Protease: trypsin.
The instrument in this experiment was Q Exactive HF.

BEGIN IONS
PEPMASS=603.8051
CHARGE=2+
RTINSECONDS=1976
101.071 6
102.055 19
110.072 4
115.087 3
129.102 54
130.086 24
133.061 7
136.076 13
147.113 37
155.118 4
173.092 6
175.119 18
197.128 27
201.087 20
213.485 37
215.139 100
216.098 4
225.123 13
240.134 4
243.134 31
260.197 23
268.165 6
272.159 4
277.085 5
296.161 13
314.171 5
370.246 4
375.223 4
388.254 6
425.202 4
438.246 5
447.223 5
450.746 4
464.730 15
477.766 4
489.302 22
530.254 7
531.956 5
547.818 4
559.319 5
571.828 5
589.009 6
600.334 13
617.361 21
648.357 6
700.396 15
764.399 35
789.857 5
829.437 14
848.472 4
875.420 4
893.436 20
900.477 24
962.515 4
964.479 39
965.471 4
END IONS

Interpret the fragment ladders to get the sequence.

From precursor m/z 603.8051 and charge 2+, the neutral mass comes to 1205.596 Da.

y series, read from the C-terminus, starting from water plus a proton (19.018):
y1 147.113: +128.095 = K
y2 260.197: +113.084 = L/I
y3 388.254: +128.057 = Q
y4 489.302: +101.048 = T
y5 617.361: +128.059 = Q
y6 764.399: +147.038 = M(+15.99)
y7 893.436: +129.037 = E
y8 964.479: +71.043 = A
Step from the final y ion to the whole peptide (MH+): 242.12 = possibly E + L/I, or K + N

b ladder as read from the N-terminus, with a proton (1.007) as the base:
b2 243.134: +242.127 = possibly E + L/I, or K + N
b3 314.171: +71.037 = A

That gives (242.127 Da)AEM(+15.99)QTQLK; these steps do not settle the rest. Read L as L or I.

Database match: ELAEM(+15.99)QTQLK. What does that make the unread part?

Gap 242.127 -> EL (242.127)
Calculated mass 1205.596 Da; observed 1205.596 Da.

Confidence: near certain, 99%
Annotated peaks: 147.113 = y1, 260.197 = y2, 388.254 = y3, 489.302 = y4, 617.361 = y5, 764.399 = y6, 893.436 = y7, 447.223 = y7++, 964.479 = y8, 243.134 = b2, 314.171 = b3, 129.102 = y1-H2O, 130.086 = y1-NH3, 370.246 = y3-H2O, 600.334 = y5-NH3, 700.396 = y6-CH4SO, 829.437 = y7-CH4SO, 875.420 = y7-H2O, 900.477 = y8-CH4SO, 225.123 = b2-H2O, 296.161 = b3-H2O, 425.202 = b4-H2O, 102.055 = a1, 215.139 = a2, 173.092 = int(AE-CO), 201.087 = int(AE), 277.085 = int(EM(+15.99)), 101.071 = imm(Q)